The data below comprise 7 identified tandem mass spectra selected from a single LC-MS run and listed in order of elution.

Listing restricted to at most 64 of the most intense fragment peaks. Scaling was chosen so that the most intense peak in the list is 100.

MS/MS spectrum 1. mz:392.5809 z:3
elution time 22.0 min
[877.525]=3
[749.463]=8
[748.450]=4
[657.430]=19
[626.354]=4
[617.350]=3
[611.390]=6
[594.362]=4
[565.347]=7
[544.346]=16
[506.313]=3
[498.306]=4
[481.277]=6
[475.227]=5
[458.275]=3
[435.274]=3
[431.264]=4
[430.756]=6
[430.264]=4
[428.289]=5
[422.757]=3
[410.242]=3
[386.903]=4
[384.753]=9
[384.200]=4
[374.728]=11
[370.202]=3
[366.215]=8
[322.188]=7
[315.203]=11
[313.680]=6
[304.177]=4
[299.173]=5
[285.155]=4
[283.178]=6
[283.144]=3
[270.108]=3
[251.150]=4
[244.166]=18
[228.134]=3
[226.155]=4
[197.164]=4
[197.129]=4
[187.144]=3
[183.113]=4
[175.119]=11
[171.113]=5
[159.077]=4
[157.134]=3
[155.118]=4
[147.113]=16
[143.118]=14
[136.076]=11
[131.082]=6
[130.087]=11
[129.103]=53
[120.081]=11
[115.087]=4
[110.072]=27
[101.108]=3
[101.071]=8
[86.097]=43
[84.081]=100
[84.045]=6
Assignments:
84.045: imm. Q-NH3
84.081: imm. K-NH3
86.097: imm. L/I
101.071: imm. Q
101.108: a1
110.072: imm. H
129.103: y1-H2O
130.087: y1-NH3
147.113: y1
183.113: b2-NH3
226.155: y2-H2O
244.166: y2
283.178: y5^2+
299.173: internal AVQ
315.203: y3
322.188: internal AIH
366.215: b7-NH3^2+
374.728: b7^2+
386.903: precursor-NH3^3+
410.242: b4-NH3
422.757: b8-NH3^2+
428.289: y4
430.756: y8-NH3^2+
431.264: b8^2+
435.274: internal AIHI
458.275: b9-NH3^2+
481.277: b5-NH3
498.306: b5
506.313: b10-H2O^2+
565.347: y5
594.362: b6-NH3
611.390: b6
748.450: b7
749.463: y7
877.525: y8
Rank 1: KAVQAIHIAPK
Estimated confidence: very high, 99%
Precursor mass error: +1.9 ppm | Bond coverage: 8 of 10 | Observed mass: 1174.721 Da | Order not shown by the fragments: K1-V3

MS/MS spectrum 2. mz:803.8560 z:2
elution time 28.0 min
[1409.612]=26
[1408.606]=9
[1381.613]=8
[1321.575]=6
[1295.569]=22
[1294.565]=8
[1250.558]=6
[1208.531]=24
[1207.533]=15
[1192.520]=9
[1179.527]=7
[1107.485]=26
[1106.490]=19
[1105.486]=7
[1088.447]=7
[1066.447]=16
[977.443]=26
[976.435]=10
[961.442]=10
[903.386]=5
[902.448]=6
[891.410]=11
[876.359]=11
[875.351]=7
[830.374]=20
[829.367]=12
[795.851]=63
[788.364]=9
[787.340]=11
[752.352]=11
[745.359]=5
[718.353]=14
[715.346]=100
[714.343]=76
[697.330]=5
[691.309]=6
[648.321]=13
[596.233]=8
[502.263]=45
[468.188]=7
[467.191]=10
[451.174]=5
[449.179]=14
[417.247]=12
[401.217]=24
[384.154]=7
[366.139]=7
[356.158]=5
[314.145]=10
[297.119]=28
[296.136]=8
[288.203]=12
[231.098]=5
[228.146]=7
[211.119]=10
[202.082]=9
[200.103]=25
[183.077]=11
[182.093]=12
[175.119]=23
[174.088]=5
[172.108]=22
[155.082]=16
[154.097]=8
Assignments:
172.108: a2
175.119: y1
182.093: b2-H2O
183.077: b2-NH3
200.103: b2
296.136: b3-H2O
297.119: b3-NH3
314.145: b3
384.154: b4-NH3
401.217: y3
502.263: y4
714.343: y6
829.367: y7
875.351: b8-H2O
976.435: y8
1088.447: y9-NH3
1105.486: y9
Rank 1: QANSTEFDPDTPER
Estimated confidence: very high, 99%
Precursor mass error: +4.2 ppm | Bond coverage: 9 of 13 | Observed mass: 1605.697 Da | Order not shown by the fragments: Q1-A2, S4-T5, P9-D10, P12-E13

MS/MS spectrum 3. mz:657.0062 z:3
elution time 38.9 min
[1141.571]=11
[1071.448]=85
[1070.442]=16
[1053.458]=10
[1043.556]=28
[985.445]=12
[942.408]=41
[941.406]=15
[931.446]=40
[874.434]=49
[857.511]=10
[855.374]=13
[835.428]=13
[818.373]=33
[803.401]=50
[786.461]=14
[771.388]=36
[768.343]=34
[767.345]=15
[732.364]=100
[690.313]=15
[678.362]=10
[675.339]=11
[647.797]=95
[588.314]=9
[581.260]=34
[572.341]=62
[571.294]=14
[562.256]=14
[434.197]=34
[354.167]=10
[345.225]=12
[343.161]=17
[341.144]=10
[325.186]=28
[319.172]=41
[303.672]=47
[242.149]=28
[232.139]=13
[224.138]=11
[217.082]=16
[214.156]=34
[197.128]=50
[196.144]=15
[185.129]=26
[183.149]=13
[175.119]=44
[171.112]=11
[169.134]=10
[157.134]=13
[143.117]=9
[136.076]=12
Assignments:
175.119: y1
343.161: b3
434.197: y4
562.256: y5
571.294: y10^2+
690.313: y6
818.373: y7
Rank 1: VNELGVSEPILQQQGSDR
Estimated confidence: high, 90%
Precursor mass error: +2.8 ppm | Bond coverage: 7 of 17 | Observed mass: 1967.997 Da | Order not shown by the fragments: V1-E3, L4-E8, P9-L11, G15-D17

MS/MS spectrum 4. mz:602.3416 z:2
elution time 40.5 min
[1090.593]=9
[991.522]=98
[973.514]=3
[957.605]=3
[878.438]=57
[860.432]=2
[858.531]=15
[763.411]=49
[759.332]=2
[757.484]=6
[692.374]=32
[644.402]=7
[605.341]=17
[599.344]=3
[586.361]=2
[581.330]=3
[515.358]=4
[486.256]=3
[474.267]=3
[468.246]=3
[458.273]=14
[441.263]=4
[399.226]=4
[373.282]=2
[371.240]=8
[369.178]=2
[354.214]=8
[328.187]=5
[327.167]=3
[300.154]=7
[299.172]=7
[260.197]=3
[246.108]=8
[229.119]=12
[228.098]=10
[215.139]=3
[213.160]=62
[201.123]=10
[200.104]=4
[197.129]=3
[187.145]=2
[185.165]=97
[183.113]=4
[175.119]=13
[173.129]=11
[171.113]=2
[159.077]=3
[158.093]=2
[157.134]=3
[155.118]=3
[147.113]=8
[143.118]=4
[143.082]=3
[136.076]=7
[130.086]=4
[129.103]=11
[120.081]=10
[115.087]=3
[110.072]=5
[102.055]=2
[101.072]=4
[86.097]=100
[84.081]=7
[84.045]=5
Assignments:
86.097: imm. L/I
120.081: imm. F
158.093: y1-NH3
159.077: internal AS
175.119: y1
185.165: a2
197.129: internal PV
201.123: internal LD-CO
213.160: b2
229.119: internal LD
300.154: internal LDA
328.187: internal VLD
354.214: y3-NH3
371.240: y3
399.226: internal VLDA
458.273: y4
581.330: b6-H2O
599.344: b6
605.341: y5
692.374: y6
763.411: y7
860.432: y8-H2O
878.438: y8
973.514: y9-H2O
991.522: y9
1090.593: y10
Rank 1: IVLDASFSPVR
Estimated confidence: very high, 99%
Precursor mass error: +2.3 ppm | Bond coverage: 9 of 10 | Observed mass: 1202.669 Da | Order not shown by the fragments: P9-V10

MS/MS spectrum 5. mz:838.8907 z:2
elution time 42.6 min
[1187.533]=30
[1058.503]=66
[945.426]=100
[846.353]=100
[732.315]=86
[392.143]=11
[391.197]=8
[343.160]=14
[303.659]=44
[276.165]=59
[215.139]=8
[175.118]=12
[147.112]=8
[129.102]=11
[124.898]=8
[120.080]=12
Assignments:
120.080: imm. F
175.118: y1
276.165: y2
343.160: b4
391.197: y3
392.143: internal DFE
732.315: y6
846.353: y7
945.426: y8
1058.503: y9
1187.533: y10
Rank 1: AGVDFEIVNPEDDTR
Estimated confidence: very high, 99%
Precursor mass error: -1.2 ppm | Bond coverage: 9 of 14 | Observed mass: 1675.767 Da | Order not shown by the fragments: A1-D4, P10-D12

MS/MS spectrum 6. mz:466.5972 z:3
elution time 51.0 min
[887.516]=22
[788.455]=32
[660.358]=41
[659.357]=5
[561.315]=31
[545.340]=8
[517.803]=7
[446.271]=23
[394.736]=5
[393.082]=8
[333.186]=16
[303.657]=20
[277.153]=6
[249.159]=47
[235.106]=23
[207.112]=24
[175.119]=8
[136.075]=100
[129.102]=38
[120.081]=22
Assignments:
120.081: imm. F
136.075: imm. Y
175.119: y1
207.112: internal SF-CO
235.106: internal SF
249.159: a2
277.153: b2
333.186: y3
394.736: y7^2+
446.271: y4
517.803: y9^2+
545.340: y5
561.315: y10^2+
660.358: y6
788.455: y7
887.516: y8
Rank 1: YLSFVKDVLASR
Estimated confidence: very high, 99%
Precursor mass error: -1.2 ppm | Bond coverage: 9 of 11 | Observed mass: 1396.770 Da | Order not shown by the fragments: Y1-L2, A10-S11

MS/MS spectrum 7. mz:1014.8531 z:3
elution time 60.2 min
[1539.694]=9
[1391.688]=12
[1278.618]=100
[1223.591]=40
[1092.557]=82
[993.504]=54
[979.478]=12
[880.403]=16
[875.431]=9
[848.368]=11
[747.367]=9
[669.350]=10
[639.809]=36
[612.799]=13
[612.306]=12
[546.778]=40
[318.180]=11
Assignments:
318.180: y3
639.809: y12^2+
747.367: y7
880.403: b9
993.504: b10
1092.557: b11
1223.591: b12
1278.618: y12
1391.688: y13
Rank 1: VPPGVDEDALVMLSDILPTGFEC(cam)GVLNGK
Estimated confidence: high, 90%
Precursor mass error: +9.4 ppm | Bond coverage: 8 of 28 | Observed mass: 3041.537 Da | Order not shown by the fragments: V1-A9, L13-I16, P18-E22, C23-L26, N27-K29

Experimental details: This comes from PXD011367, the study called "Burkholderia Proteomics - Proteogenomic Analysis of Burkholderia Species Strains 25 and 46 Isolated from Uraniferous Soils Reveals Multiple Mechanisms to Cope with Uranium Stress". Source organism: Burkholderia sp. H5.7(2011). Sample details: strain: SRS-46; genome: SAMN08567954; material: cells; treatment: untreated (no uranium); dose: 0 µM uranium; time: 1 day; medium: 4 M medium with 0.04% yeast extract. Protease used: trypsin. The instrument in this experiment was Q Exactive.